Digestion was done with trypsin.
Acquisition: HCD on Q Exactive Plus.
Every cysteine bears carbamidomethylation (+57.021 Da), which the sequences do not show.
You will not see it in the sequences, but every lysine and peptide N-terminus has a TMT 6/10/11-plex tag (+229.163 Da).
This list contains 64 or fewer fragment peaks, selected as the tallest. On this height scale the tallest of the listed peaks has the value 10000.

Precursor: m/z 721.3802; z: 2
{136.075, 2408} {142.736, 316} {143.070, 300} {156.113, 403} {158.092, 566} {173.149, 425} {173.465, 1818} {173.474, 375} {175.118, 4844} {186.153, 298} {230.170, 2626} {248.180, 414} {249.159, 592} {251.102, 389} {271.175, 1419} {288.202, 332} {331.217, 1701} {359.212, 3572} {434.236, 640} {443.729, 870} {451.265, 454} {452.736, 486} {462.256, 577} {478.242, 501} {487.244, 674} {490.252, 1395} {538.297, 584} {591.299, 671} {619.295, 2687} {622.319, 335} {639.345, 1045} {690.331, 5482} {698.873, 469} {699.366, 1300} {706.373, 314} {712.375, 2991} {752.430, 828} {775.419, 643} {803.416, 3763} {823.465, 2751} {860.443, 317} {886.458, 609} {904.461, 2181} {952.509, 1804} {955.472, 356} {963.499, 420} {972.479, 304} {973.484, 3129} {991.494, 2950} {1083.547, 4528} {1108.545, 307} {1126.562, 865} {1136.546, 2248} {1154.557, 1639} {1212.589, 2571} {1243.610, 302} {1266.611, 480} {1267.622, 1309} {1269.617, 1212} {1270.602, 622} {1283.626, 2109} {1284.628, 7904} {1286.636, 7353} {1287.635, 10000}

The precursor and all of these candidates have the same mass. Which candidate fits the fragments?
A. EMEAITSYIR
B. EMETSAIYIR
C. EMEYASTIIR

Answer: A (EMEAITSYIR).

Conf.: 99%
Peak assignments: 175.118 (y(1)+ +R); 288.202 (y(2)+ +I); 451.265 (y(3)+ +Y); 538.297 (y(4)+ +S); 639.345 (y(5)+ +T); 752.430 (y(6)+ +I); 823.465 (y(7)+ +A); 952.509 (y(8)+ +E); 1083.547 (y(9)+ +M); 359.212 (b(1)+ +E); 490.252 (b(2)+ +M); 619.295 (b(3)+ +E); 690.331 (b(4)+ +A); 803.416 (b(5)+ +I); 904.461 (b(6)+ +T); 991.494 (b(7)+ +S); 1154.557 (b(8)+ +Y); 158.092 (y(1)-NH3+); 271.175 (y(2)-NH3+); 434.236 (y(3)-NH3+); 622.319 (y(5)-NH3+); 886.458 (b(6)-H2O+); 973.484 (b(7)-H2O+); 1136.546 (b(8)-H2O+); 331.217 (a(1)+); 462.256 (a(2)+); 591.299 (a(3)+); 775.419 (a(5)+); 963.499 (a(7)+); 1126.562 (a(8)+); 712.375 (precursor-H2O++); 251.102 (internal SY); 136.075 (immonium Y); 230.170 (intact tag)